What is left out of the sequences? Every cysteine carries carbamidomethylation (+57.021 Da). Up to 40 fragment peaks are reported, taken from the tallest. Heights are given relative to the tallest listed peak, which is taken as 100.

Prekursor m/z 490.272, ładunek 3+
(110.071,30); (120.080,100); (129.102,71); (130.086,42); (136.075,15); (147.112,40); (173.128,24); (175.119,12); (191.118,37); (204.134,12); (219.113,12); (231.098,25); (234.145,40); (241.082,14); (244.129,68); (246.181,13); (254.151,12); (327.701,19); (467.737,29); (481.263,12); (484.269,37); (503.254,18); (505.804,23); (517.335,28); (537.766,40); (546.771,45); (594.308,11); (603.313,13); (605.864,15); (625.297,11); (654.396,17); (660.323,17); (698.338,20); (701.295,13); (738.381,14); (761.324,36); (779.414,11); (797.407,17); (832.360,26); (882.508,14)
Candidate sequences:
1. EESLKEVHASLVK | very strong, 99%
PTMs: none
Bonds covered: 7 of 12
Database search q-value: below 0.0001
Protein: Long chain acyl-CoA synthetase 9 (KIW84_061175, A0A9D5A3T3)
Protein's organism: Pisum sativum
Order taken from the database: S3-L4, E6-V7, A9-L11
Assignments: imm. H = 110.071, y1-H2O = 129.102, y1-NH3 = 130.086, y1 = 147.112, a2 = 231.098, b2-H2O = 241.082, y2 = 246.181, y6++ = 327.701, b8-H2O++ = 467.737, precursor-H2O+++ = 484.269, b9-H2O++ = 503.254, y9++ = 505.804, y5 = 517.335, b10-H2O++ = 546.771, b11-H2O++ = 603.313, y11++ = 605.864, y6 = 654.396, b6-H2O = 698.338, b7-H2O = 797.407, y8 = 882.508

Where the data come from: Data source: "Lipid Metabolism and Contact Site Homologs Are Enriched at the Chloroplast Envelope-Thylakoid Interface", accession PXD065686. Species of origin: Lathyrus oleraceus. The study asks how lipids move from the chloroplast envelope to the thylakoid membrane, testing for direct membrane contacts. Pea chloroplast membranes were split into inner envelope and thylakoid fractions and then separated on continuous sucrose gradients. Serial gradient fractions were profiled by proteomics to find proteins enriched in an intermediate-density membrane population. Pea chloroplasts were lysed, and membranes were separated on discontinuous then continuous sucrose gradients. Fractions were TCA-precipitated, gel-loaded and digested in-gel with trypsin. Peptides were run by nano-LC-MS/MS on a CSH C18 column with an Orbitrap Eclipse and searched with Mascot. Digested with trypsin. Acquisition was done on Orbitrap Eclipse.